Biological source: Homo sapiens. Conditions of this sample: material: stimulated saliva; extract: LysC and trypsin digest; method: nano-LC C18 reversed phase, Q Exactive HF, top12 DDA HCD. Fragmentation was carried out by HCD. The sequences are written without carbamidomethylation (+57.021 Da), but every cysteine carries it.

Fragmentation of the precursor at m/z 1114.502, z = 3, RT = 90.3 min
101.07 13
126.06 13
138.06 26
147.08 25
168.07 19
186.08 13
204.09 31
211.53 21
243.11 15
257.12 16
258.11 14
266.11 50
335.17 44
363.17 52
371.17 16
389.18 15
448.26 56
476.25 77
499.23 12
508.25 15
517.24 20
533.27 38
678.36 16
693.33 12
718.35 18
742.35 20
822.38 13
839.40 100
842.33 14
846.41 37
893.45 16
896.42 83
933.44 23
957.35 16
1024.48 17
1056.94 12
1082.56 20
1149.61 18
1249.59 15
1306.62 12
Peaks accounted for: {"101.07": "a1", "147.08": "y1", "243.11": "internal NQ", "257.12": "y2-H2O", "258.11": "y2-NH3", "266.11": "b3-NH3", "363.17": "b4-NH3", "371.17": "y4-H2O", "389.18": "y4", "476.25": "b5-NH3", "508.25": "internal PQQGP", "517.24": "y5", "533.27": "b6-NH3", "718.35": "b8-NH3", "742.35": "y7", "822.38": "y8-NH3", "839.40": "y8", "846.41": "b9-NH3", "896.42": "y9", "933.44": "b10-NH3", "1024.48": "y10", "1249.59": "y12", "1306.62": "y13"}
Interpretation: QGPPLGGQQSQPSAGDGNQDDGPQQGPPQQGGQQ via the M+1 peak
Confidence in the match: 85%
Modifications: none; Elemental formula: C134H206N46O55; Bond coverage: 9 of 33